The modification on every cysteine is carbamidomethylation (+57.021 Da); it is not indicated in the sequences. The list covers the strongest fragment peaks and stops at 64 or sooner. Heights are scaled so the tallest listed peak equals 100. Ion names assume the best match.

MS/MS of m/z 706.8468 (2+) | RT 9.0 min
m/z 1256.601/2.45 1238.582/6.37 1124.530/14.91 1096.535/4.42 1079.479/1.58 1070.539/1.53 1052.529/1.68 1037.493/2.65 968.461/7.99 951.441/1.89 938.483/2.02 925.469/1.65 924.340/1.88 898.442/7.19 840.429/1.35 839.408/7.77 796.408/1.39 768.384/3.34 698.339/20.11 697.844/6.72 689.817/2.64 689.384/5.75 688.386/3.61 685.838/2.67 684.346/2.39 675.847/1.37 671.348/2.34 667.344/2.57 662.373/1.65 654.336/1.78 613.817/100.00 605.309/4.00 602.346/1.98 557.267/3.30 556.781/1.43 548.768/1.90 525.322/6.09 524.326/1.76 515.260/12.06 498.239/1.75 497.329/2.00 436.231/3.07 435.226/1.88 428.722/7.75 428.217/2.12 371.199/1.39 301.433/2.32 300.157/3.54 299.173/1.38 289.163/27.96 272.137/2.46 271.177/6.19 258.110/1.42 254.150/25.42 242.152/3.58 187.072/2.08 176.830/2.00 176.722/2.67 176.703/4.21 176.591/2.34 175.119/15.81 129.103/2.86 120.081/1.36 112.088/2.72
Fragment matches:
m/z 175.119: y1
m/z 289.163: y2
m/z 515.260: y4
m/z 428.722: y7++
m/z 613.817: y10++
m/z 187.072: b2
m/z 300.157: b3
m/z 428.217: b4
m/z 898.442: b8
m/z 1124.530: b10
m/z 1238.582: b11
m/z 272.137: y2-NH3
m/z 654.336: y5-NH3
m/z 768.384: y6-NH3
m/z 839.408: y7-NH3
m/z 968.461: y8-NH3
m/z 548.768: y9-NH3++
m/z 605.309: y10-NH3++
m/z 1096.535: a10
m/z 697.844: precursor-H2O++
m/z 698.339: precursor-NH3++
m/z 242.152: internal LQ
m/z 258.110: internal QE
m/z 112.088: immonium R-NH3
Leading candidate: ADLQEANRPENR, 99%
PTMs: none
Chemical formula: C56H93N21O22
Theoretical neutral mass: 1411.6804 Da
Precursor error: -1.0 ppm
Matched intensity: 69%
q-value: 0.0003
Source protein: Acid phosphatase type 7 (acp7, A5D6U8)
Organism: Danio rerio
Stretches of unproven order: A1-D2, A6-R8, P9-E10

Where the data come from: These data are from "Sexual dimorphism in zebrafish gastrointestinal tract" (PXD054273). The sample under study is from Danio rerio. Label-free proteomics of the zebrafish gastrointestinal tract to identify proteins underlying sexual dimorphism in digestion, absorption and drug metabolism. Conditions of this sample: material: gastrointestinal tract. Digested with trypsin. Fragmentation: HCD; instrument: Q Exactive HF.